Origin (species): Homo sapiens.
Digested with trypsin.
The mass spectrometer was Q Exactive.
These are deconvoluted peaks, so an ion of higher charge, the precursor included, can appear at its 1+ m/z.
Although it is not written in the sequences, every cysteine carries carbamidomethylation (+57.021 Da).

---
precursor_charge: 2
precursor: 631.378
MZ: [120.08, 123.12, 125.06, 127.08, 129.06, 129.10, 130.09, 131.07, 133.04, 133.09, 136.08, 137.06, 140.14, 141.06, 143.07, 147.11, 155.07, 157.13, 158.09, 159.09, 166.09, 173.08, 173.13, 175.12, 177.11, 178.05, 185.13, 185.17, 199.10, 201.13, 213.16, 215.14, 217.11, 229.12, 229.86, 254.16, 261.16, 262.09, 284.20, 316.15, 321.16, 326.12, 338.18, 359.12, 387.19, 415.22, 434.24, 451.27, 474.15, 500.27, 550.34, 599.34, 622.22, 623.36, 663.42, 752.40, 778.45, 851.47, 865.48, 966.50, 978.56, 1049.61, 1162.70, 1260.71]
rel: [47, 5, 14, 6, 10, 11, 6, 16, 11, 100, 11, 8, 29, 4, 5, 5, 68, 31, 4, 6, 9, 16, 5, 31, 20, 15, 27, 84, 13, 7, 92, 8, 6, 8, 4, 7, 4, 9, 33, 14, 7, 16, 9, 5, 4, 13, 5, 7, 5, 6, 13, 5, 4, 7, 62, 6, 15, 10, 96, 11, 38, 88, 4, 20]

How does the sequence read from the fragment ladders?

Converting the precursor at m/z 631.378 (2+) to neutral mass gives 1260.741 Da.

Beginning at water plus a proton (19.018), read the y ions from the C-terminus:
y1 175.12: +156.10 = R
y2 338.18: +163.06 = Y
y3 451.27: +113.09 = L/I
y4 550.34: +99.07 = V
y5 663.42: +113.08 = L/I
y6 778.45: +115.03 = D
y7 865.48: +87.03 = S
y8 978.56: +113.08 = L/I
y9 1049.61: +71.05 = A
y10 1162.70: +113.09 = L/I
Gap between the last y ion and the whole peptide (MH+): 99.05 = V

b series (read from the N-terminus; start 1.007, a proton):
b2 213.16: +212.15 = a mass that would fit L/I + V
b3 284.20: +71.04 = A
b(n) 599.34: +315.14 = a mass that would fit E + W

The spectrum matches VLAISDLVIYR, whose calculated mass is 1260.744 Da. Telling L from I takes more than these masses.

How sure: firm
Annotated peaks: 865.48 y7+; 213.16 b2+; 1049.61 y9+; 185.17 a2+; 663.42 y5+; 978.56 y8+; 284.20 b3+; 175.12 y1+; 157.13 LA-CO internal; 185.13 LA internal; 778.45 y6+; 316.15 ISD internal; 415.22 SDLV internal; 550.34 y4+; 136.08 imm(Y); 338.18 y2+; 229.12 DL internal; 451.27 y3+; 321.16 y2-NH3+; 201.13 IS internal; 173.13 IS-CO internal; 434.24 y3-NH3+; 599.34 b6+; 158.09 y1-NH3+; 1162.70 y10+; 387.19 AISD internal